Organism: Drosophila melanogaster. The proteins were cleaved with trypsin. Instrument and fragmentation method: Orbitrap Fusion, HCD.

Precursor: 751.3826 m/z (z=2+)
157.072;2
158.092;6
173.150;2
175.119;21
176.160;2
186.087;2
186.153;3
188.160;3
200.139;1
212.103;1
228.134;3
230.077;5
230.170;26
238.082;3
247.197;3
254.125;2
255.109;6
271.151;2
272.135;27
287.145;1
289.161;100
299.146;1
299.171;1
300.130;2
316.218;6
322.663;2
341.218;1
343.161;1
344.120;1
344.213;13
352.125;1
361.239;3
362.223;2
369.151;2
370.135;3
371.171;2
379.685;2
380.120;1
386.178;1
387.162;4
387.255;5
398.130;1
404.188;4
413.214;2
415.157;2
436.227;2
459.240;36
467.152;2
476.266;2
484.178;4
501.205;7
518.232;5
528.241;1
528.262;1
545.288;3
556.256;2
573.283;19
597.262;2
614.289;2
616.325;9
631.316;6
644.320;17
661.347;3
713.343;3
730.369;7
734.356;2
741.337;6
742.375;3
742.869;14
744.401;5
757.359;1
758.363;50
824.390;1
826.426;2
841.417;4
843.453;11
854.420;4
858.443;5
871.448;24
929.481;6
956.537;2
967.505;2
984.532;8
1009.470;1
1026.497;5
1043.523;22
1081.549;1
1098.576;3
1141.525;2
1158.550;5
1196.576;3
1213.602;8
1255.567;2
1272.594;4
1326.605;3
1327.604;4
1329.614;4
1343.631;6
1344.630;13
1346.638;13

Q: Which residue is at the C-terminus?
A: Arginine (R)

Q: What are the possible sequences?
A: [TMT6plex]-NDNANLLNDNR
Match confidence: 0.99

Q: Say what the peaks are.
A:
158.092	y1-17
175.119	y1
186.087	internal NA
200.139	internal NL-28
228.134	internal NL
230.077	internal DN
230.170	tag ion
271.151	y2-18
272.135	y2-17
289.161	y2
299.171	internal ANL
300.130	internal NAN
316.218	a1
341.218	internal NLL
343.161	internal LND
344.120	internal NDN
344.213	b1
386.178	y3-18
387.162	y3-17
404.188	y3
413.214	internal NANL
415.157	internal DNAN
459.240	b2
501.205	y4-17
518.232	y4
545.288	a3
556.256	b3-17
573.283	b3
614.289	y5-17
616.325	a4
631.316	y5
644.320	b4
730.369	a5
741.337	b5-17
742.375	prec-18^2
742.869	prec-17^2
744.401	y6
758.363	b5
841.417	y7-17
843.453	a6
854.420	b6-17
858.443	y7
871.448	b6
929.481	y8
956.537	a7
967.505	b7-17
984.532	b7
1026.497	y9-17
1043.523	y9
1081.549	b8-17
1098.576	b8
1141.525	y10-17
1158.550	y10
1196.576	b9-17
1213.602	b9

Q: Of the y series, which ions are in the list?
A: y1, y2, y3, y4, y5, y6, y7, y8, y9 and y10.